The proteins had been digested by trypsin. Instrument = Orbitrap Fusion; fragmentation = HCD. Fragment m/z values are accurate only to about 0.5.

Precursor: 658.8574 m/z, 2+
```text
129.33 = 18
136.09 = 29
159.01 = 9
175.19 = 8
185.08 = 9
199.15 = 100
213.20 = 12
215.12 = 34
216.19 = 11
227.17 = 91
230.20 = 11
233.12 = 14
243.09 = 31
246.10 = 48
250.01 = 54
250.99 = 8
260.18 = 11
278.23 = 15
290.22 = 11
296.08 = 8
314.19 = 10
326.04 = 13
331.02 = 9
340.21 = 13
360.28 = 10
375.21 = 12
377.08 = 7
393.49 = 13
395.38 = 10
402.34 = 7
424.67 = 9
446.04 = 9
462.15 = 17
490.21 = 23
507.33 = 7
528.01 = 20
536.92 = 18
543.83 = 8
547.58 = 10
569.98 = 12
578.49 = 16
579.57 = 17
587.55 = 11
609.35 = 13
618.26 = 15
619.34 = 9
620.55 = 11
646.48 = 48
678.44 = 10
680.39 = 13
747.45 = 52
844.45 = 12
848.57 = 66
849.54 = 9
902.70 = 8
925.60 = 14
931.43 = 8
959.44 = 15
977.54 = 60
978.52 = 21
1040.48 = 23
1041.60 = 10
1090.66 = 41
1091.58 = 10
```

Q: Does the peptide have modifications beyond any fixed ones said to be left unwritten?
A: No, none to report.

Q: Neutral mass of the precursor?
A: 1315.700 Da, the result of (m/z minus 1.00728) times 2.

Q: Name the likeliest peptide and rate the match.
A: {"ILIETTGVEDAR": "very high, 99%"}

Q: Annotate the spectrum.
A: 175.19 (y1), 199.15 (a2), 227.17 (b2), 246.10 (y2), 340.21 (b3), 490.21 (y4), 646.48 (y6), 747.45 (y7), 848.57 (y8), 849.54 (y8 isotope), 977.54 (y9), 978.52 (y9 isotope), 1090.66 (y10), 1091.58 (y10 isotope)

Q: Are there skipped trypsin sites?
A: None present.

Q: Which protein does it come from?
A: MoxR family ATPase (KEC54_08470, A0AAX3WJH0), residues 206 to 217 (not unique: other genes encoding it, 1).

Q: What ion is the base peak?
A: m/z 199.15 = a2; the first 2 residues (IL), charge 1+, minus CO.

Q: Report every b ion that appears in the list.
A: b2 and b3.